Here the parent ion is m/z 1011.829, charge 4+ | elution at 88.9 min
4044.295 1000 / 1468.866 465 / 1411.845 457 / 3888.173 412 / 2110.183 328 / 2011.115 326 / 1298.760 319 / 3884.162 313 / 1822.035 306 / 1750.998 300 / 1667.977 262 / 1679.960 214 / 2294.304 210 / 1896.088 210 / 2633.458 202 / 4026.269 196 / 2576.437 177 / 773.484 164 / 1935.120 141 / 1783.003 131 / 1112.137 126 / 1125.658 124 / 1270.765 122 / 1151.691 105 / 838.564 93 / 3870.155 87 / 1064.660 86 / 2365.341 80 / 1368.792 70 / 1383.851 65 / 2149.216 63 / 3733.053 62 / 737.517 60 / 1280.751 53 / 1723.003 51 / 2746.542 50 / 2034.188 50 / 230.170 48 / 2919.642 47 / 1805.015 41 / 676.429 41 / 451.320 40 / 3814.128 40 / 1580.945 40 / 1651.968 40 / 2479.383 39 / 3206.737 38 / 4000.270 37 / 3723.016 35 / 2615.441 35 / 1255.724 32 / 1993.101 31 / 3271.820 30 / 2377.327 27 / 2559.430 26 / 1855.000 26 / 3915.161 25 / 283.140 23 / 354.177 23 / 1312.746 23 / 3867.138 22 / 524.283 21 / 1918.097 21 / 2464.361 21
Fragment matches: 451.32 [y_1], 676.43 [y_4], 773.48 [y_5], 1125.66 [y_9], 1368.79 [y_11], 1580.95 [y_13], 1667.98 [y_14], 1783.00 [y_15], 1896.09 [y_16], 2011.12 [y_17], 2110.18 [y_18], 1112.14 [y_19++], 2294.30 [y_20], 2365.34 [y_21], 2479.38 [y_22], 2576.44 [y_23], 2633.46 [y_24], 2746.54 [y_25], 3206.74 [y_29], 737.52 [b_1], 838.56 [b_2], 1064.66 [b_4], 1151.69 [b_5], 1298.76 [b_6], 1411.85 [b_7], 1468.87 [b_8], 1679.96 [b_10], 1751.00 [b_11], 1822.04 [b_12], 1935.12 [b_13], 2034.19 [b_14], 2149.22 [b_15], 2377.33 [b_17], 2464.36 [b_18], 2919.64 [b_22], 3271.82 [b_26], 1993.10 [y_17-H2O], 2615.44 [y_24-H2O], 1280.75 [b_6-H2O], 1805.02 [b_12-NH3], 1918.10 [b_13-NH3], 2559.43 [b_19-H2O], 1270.77 [a_6], 1383.85 [a_7], 1651.97 [a_10], 1723.00 [a_11], 4044.30 [p], 283.14 [int PNA], 354.18 [int PNAA]
Candidate: [TMTpro]-K[TMTpro]TPESFLGPNAALVDLDSLVSRPGPTPPGAK[TMTpro] [99%]
Modified residues: a TMTpro tag on the N-terminus, a TMTpro tag on K1 and a TMTpro tag on K31
Chemical formula: C164[13C]21H302N40[15N]6O53
Monoisotopic mass: 4043.2877 Da
Cleavages seen: 22 of 30
Source protein: Epsin-1 (Epn1, O88339)
Protein's organism: Rattus norvegicus
Observed mass: 4043.287 Da

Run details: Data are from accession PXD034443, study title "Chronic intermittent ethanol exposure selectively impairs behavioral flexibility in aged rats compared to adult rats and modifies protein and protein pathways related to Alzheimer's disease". The sample originates from Rattus norvegicus. The sample: material: hippocampus; time: young adult (8 weeks old at start); tmt mix: ethanol gavage and water gavage rats; fraction: 14. The proteins were cleaved with trypsin. The spectra were recorded on Q Exactive HF.